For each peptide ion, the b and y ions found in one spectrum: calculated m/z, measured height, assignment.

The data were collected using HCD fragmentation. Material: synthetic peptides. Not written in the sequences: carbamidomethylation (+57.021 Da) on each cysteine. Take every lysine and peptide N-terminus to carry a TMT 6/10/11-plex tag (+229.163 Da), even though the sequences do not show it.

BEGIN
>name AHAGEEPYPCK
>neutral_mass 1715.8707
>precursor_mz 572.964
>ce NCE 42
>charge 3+
219.6367,15 "b2++"
255.1553,17 "b3++"
283.6660,30 "b4++"
301.2073,16 "b1"
317.1832,38 "y3++"
348.1873,44 "b5++"
376.2757,43 "y1"
398.7149,7 "y4++"
412.7086,24 "b6++"
438.2662,52 "b2"
447.2413,2 "y5++"
461.2350,21 "b7++"
509.3033,25 "b3"
536.3064,53 "y2"
566.3248,22 "b4"
633.3591,100 "y3"
695.3674,26 "b5"
796.4225,17 "y4"
824.4100,20 "b6"
893.4752,4 "y5"
END

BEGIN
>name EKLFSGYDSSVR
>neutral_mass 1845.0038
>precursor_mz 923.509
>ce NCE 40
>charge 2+
175.1190,46 "y1"
274.1874,5 "y2"
359.2128,17 "b1"
361.2194,6 "y3"
448.2514,100 "y4"
560.8420,5 "b6++"
563.2784,4 "y5"
642.3737,6 "b7++"
699.8871,26 "b8++"
716.4707,18 "b2"
743.4031,9 "b9++"
783.3632,4 "y7"
786.9191,4 "b10++"
829.5547,8 "b3"
870.3952,6 "y8"
976.6232,4 "b4"
1017.4636,7 "y9"
1063.6552,5 "b5"
1130.5476,6 "y10"
1398.7670,9 "b8"
1487.8055,4 "y11"
END

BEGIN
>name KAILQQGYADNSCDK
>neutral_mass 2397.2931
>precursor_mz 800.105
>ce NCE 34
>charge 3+
294.2177,8 "b1++"
326.1703,2 "y3++"
329.7362,24 "b2++"
376.2757,76 "y1"
386.2783,64 "b3++"
442.8203,50 "b4++"
491.3027,25 "y2"
506.8496,67 "b5++"
570.8789,66 "b6++"
587.4281,16 "b1"
599.3896,100 "b7++"
651.3333,26 "y3"
658.4652,15 "b2"
680.9213,30 "b8++"
716.4398,16 "b9++"
738.3654,27 "y4"
771.5493,23 "b3"
773.9533,25 "b10++"
830.9748,7 "b11++"
852.4083,31 "y5"
874.4908,3 "b12++"
884.6334,18 "b4"
967.4352,24 "y6"
1012.0196,3 "b14++"
1012.6919,12 "b5"
1038.4723,25 "y7"
1140.7505,5 "b6"
1197.7720,5 "b7"
1201.5356,5 "y8"
1258.5571,11 "y9"
1386.6157,3 "y10"
END

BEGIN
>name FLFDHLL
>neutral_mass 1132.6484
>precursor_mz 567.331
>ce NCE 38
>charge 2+
245.1860,3 "y2"
377.2386,6 "b1"
382.2449,1 "y3"
445.2421,29 "b5++"
490.3227,10 "b2"
501.7841,3 "b6++"
637.3911,8 "b3"
752.4180,100 "b4"
889.4769,7 "b5"
END